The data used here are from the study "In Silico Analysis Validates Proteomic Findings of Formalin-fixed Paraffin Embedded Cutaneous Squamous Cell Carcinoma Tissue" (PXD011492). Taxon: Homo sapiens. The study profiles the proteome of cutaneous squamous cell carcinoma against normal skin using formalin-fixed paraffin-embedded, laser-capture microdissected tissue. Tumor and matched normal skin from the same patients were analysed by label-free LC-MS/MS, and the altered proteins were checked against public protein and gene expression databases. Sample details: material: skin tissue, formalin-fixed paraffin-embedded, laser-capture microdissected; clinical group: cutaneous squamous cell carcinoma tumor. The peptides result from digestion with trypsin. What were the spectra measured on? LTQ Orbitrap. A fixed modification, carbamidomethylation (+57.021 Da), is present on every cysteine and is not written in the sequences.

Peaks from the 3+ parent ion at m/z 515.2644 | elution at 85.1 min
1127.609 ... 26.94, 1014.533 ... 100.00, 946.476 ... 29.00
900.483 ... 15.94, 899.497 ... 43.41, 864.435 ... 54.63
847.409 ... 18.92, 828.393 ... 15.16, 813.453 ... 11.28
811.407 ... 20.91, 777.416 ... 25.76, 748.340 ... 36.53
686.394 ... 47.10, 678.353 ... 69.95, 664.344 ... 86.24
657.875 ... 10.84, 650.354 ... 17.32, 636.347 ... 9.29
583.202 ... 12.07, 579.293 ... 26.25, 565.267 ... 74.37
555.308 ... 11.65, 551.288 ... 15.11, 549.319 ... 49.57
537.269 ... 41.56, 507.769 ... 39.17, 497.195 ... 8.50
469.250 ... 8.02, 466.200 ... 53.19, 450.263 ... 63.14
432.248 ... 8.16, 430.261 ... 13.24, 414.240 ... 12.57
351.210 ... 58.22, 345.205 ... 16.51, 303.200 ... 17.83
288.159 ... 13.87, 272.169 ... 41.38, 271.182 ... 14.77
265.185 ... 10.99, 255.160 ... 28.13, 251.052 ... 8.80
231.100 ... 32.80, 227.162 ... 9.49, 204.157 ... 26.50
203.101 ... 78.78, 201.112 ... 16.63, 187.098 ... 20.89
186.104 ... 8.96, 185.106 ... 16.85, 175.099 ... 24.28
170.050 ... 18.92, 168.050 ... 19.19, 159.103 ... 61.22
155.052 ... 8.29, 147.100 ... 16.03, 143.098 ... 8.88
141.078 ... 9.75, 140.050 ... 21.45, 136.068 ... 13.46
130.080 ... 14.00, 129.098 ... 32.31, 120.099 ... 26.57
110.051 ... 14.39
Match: TEWLDGK[Formyl]HVVFGK (confidence 0.80); TEWLDGKHVVFGK[Formyl] (confidence 0.05)
The site of the modification is ambiguous.
Protein match: Peptidyl-prolyl cis-trans isomerase A (PPIA, P62937) | Protein positions: 119-131 | Protein's organism: Homo sapiens
Fragment matches (best match): a2 = 203.101, b2 = 231.100, y4 = 450.263, internal DGK[Formyl]H = 466.200, y9(2+) = 507.769, y10-H2O(2+) = 555.308, y6 = 686.394, y8 = 899.497, y9 = 1014.533, y10 = 1127.609